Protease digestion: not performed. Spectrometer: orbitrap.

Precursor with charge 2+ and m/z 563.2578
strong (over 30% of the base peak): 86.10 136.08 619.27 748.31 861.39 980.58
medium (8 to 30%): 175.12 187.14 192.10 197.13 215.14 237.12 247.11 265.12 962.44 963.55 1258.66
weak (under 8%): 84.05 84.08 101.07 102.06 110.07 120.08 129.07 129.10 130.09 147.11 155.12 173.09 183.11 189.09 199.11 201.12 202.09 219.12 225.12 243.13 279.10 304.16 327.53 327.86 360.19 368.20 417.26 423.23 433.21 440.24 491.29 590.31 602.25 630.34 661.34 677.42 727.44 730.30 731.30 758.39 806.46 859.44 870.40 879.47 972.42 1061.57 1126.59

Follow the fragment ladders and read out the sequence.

A neutral mass of 1124.501 Da follows from the precursor at m/z 563.2578 with charge 2+.

Beginning at water plus a proton (19.018), read the y ions from the C-terminus:
y1 175.12: +156.10 = R
y2 304.16: +129.04 = E
y3 433.21: +129.05 = E
y ion 619.27: +186.06 = a gap, perhaps W, or A + D, or E + G
y ion 748.31: +129.04 = E
y ion 861.39: +113.08 = L/I
y ion 962.44: +101.05 = T
Whole peptide (MH+) minus the last y ion: 163.07 = Y

These steps get as far as YTLE<gap 186.06>EER, leaving the gaps open. Leu and Ile weigh the same, so both are written L.

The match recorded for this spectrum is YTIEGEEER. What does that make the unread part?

GE accounts for the 186.06 gap (calc. 186.064).
Whole peptide: calculated 1124.499 Da, measured 1124.501.

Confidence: secure, 99%
Ions assigned: 175.12 = y1 +R; 304.16 = y2 +E; 433.21 = y3 +E; 619.27 = y5 +GE; 748.31 = y6 +E; 861.39 = y7 +I; 962.44 = y8 +T; 265.12 = b2 +YT; 602.25 = y5-NH3; 730.30 = y6-H2O; 247.11 = b2-H2O; 360.19 = b3-H2O; 237.12 = a2; 187.14 = internal TI-CO; 197.13 = internal TI-H2O; 215.14 = internal TI; 225.12 = internal IE-H2O; 243.13 = internal IE; 84.05 = Imm-E-H2O; 86.10 = Imm-L/I; 102.06 = Imm-E; 136.08 = Imm-Y